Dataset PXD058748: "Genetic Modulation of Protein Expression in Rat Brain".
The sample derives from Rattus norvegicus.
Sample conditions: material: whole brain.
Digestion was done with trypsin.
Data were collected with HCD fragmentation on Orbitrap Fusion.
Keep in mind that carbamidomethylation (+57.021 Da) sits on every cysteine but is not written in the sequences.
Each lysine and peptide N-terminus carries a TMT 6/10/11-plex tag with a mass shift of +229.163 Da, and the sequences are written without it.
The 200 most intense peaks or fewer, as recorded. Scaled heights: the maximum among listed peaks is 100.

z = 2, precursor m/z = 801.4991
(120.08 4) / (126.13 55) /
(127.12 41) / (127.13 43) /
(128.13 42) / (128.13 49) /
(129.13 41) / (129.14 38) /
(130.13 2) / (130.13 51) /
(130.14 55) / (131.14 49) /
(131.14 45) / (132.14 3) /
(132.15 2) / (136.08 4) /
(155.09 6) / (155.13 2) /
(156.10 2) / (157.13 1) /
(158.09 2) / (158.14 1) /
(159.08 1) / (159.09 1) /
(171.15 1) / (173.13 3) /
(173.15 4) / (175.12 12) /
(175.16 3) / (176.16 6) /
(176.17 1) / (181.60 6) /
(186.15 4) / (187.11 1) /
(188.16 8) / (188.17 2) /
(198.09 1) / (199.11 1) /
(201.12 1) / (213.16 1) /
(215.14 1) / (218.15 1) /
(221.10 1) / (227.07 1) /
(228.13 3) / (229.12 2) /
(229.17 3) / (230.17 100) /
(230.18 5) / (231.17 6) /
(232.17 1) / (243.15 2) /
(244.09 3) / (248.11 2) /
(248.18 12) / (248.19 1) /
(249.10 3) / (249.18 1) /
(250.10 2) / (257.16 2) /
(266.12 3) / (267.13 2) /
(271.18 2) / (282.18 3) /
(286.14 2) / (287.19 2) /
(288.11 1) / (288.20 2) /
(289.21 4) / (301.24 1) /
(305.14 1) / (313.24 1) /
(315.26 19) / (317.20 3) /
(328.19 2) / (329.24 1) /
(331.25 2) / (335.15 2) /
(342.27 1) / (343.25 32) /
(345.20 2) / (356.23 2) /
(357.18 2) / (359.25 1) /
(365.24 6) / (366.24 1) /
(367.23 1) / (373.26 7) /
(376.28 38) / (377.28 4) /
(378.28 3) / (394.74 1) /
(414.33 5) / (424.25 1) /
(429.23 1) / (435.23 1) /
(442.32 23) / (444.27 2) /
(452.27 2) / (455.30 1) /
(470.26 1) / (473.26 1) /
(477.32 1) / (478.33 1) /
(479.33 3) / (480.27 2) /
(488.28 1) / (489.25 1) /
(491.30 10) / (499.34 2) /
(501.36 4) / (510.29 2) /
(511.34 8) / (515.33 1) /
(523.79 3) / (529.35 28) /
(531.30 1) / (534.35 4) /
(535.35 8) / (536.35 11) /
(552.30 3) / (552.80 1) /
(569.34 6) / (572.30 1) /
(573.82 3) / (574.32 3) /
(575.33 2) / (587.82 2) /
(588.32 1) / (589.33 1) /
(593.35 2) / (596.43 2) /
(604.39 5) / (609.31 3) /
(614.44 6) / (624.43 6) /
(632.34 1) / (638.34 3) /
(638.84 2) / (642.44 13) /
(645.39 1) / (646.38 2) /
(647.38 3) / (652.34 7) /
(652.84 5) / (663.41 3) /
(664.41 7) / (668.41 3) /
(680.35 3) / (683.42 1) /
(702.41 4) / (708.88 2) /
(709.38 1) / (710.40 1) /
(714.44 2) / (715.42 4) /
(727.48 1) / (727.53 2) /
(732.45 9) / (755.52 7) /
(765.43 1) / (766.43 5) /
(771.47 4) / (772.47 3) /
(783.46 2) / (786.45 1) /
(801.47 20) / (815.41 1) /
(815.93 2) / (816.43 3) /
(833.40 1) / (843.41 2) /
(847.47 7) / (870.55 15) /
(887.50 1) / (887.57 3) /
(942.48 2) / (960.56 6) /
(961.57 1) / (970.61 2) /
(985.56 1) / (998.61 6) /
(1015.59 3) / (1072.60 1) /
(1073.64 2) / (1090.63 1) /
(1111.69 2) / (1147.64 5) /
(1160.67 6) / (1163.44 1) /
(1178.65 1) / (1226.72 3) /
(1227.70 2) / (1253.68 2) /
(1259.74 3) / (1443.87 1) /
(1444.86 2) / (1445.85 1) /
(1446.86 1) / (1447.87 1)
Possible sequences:
#1 LVSIIDQIDK 99%
Error: +1.9 ppm
Backbone bonds with an ion: 9 of 9
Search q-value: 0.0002
Neutral mass: 1600.984 Da
Order not shown by the fragments: none
Annotated peaks: 376.28 [y1], 491.30 [y2], 604.39 [y3], 732.45 [y4], 847.47 [y5], 960.56 [y6], 1073.64 [y7], 1160.67 [y8], 1259.74 [y9], 343.25 [b1], 442.32 [b2], 529.35 [b3], 642.44 [b4], 755.52 [b5], 870.55 [b6], 998.61 [b7], 1111.69 [b8], 1226.72 [b9], 359.25 [y1-NH3], 714.44 [y4-H2O], 715.42 [y4-NH3], 511.34 [b3-H2O], 624.43 [b4-H2O], 315.26 [a1], 414.33 [a2], 501.36 [a3], 614.44 [a4], 727.53 [a5], 970.61 [a7], 173.13 [int(SI-CO)], 187.11 [int(VS)], 201.12 [int(SI)], 229.12 [int(ID)], 244.09 [int(DQ)], 357.18 [int(IDQ)], 429.23 [int(SIID)], 470.26 [int(IIDQ)], 230.17 [whole tag], 126.13 [reporter ion], 127.12 [reporter ion], 127.13 [reporter ion], 128.13 [reporter ion], 128.13 [reporter ion], 129.13 [reporter ion], 129.14 [reporter ion], 130.13 [reporter ion], 130.13 [reporter ion], 130.14 [reporter ion], 131.14 [reporter ion], 131.14 [reporter ion], 132.14 [reporter ion M+1], 132.15 [reporter ion M+1], 231.17 [whole tag M+1], 232.17 [whole tag M+2], 377.28 [y1 M+1], 961.57 [y6 M+1]